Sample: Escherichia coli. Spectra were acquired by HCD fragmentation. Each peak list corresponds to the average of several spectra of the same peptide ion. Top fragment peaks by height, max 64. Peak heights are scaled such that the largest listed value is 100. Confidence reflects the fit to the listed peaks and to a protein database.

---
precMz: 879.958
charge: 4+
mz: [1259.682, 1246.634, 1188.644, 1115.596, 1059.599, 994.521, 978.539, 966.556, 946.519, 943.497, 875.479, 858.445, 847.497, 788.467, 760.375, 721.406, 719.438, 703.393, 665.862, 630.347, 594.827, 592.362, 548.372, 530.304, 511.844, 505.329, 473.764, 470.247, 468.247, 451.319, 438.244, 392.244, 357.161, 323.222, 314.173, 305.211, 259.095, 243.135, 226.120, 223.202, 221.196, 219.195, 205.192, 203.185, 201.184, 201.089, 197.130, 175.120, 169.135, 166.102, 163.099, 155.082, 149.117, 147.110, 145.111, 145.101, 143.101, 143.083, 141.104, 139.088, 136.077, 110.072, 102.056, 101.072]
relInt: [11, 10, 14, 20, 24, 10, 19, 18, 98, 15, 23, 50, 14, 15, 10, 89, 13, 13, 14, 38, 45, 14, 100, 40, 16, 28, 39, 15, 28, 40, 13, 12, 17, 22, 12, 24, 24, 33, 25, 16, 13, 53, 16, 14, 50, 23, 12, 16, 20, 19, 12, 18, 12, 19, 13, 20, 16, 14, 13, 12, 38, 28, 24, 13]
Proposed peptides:
#1 (itraq8)-SLSEPGALEAAAETGLPVC(cam)LMHMQGNPK(itraq8) (99%)
Modifications: an iTRAQ 8-plex tag on the N-terminus, carbamidomethylation on C19 and an iTRAQ 8-plex tag on K28 | Formula: C137[13C]14H250N40[15N]2O47S3 | Calculated mass: 3515.8036 Da | Explained intensity: 59% | Protein match: Dihydropteroate synthase (folP, P0AC13) | Position in protein: 119-146 | Taxon: Escherichia coli | Order not fixed by the main ion series: P5-G6, A11-T14, G15-L16, P17-V18, C19-L20, G25-N26
Fragment assignments:
imm. Q 101.072
imm. E 102.056
imm. H 110.072
AA internal 143.083
PG internal 155.082
PV-CO internal 169.135
PV internal 197.130
EA internal 201.089
PGA internal 226.120
LE internal 243.135
intact tag 305.211
ALE internal 314.173
PVC(cam) internal 357.161
b1 392.244
y1 451.319
PGALE internal 468.247
LPVC(cam) internal 470.247
b2 505.329
y2 548.372
b3 592.362
b4-H2O 703.393
y4 719.438
b4 721.406
y10²⁺ 760.375
y5 847.497
y12²⁺ 858.445
b6 875.479
y14²⁺ 943.497
b7 946.519
y6 978.539
b8 1059.599
y7 1115.596
b9 1188.644
y8 1246.634
b10 1259.682